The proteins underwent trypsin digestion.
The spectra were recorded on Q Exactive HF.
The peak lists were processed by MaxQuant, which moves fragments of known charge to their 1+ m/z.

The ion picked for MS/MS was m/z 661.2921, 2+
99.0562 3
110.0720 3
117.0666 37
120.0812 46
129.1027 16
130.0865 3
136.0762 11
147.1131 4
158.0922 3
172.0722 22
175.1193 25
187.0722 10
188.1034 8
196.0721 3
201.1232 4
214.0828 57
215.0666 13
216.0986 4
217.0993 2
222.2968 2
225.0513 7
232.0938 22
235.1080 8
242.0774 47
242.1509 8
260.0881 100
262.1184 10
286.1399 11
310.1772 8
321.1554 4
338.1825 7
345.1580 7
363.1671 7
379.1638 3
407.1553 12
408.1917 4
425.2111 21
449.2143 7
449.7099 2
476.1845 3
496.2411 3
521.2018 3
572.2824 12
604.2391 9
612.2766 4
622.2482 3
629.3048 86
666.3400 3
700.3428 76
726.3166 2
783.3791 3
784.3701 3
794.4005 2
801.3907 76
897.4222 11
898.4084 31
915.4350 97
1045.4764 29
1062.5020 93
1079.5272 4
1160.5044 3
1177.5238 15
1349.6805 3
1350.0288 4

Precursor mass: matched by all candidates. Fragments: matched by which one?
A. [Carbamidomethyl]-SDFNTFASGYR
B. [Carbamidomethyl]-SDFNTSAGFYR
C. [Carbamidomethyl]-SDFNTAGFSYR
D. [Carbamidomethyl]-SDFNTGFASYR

Selected: C, [Carbamidomethyl]-SDFNTAGFSYR.

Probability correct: 90%
Annotation: [(260.0881, "b2"), (915.4350, "y8"), (1062.5020, "y9"), (629.3048, "y5"), (801.3907, "y7"), (700.3428, "y6"), (242.0774, "b2-H2O"), (120.0812, "immonium F"), (117.0666, "a1"), (898.4084, "y8-NH3"), (1045.4764, "y9-NH3"), (175.1193, "y1"), (232.0938, "a2"), (425.2111, "y3"), (1177.5238, "y10"), (407.1553, "b3"), (572.2824, "y4"), (897.4222, "y8-H2O"), (136.0762, "immonium Y"), (262.1184, "internal FN"), (604.2391, "b5-H2O"), (235.1080, "internal FS"), (188.1034, "internal NT-CO"), (338.1825, "y2"), (345.1580, "internal FNT-H2O"), (363.1671, "internal FNT"), (449.2143, "y8-H2O++"), (408.1917, "y3-NH3"), (321.1554, "y2-NH3"), (612.2766, "y5-NH3"), (216.0986, "internal NT"), (783.3791, "y7-H2O"), (521.2018, "b4"), (379.1638, "a3"), (1160.5044, "y10-NH3"), (158.0922, "y1-NH3"), (784.3701, "y7-NH3"), (622.2482, "b5"), (449.7099, "y8-NH3++"), (217.0993, "internal FS-H2O")]